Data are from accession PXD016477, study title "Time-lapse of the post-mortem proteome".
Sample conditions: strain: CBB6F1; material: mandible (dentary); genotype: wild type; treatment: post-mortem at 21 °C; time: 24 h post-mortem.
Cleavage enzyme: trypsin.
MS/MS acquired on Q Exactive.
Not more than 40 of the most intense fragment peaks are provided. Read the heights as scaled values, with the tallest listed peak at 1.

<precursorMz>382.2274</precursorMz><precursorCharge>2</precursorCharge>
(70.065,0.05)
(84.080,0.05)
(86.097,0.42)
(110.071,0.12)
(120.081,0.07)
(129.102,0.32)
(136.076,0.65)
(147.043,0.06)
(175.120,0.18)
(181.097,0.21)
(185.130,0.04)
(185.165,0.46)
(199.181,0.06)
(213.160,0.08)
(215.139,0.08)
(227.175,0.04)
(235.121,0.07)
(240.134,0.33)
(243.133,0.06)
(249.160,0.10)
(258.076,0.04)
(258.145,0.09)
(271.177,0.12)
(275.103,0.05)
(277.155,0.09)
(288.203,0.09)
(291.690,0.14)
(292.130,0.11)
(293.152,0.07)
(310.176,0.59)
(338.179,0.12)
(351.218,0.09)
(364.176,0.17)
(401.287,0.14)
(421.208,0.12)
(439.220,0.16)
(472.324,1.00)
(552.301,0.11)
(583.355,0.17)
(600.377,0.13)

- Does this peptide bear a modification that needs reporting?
  Modifications to report: none.

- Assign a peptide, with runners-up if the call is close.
  YGAALLR
ID confidence: secure, 99%

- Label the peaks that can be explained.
  L/I immonium at 86.097 | Y immonium at 136.076 | y1 at 175.120 | internal AL at 185.130 | internal LL-CO at 199.181 | internal LL at 227.175 | y2-NH3 at 271.177 | y2 at 288.203 | b3 at 292.130 | y3 at 401.287 | y4 at 472.324 | y6-NH3 at 583.355

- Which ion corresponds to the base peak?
  For m/z 472.324, the assignment is y4: the last 4 residues (ALLR), charge 1+.

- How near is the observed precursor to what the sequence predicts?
  Calculated m/z: 382.2267; error: +1.9 ppm.

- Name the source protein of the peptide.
  Matrix extracellular phosphoglycoprotein (Mepe, Q8K4L6), residues 75 to 81 (not unique: other genes encoding it, 1).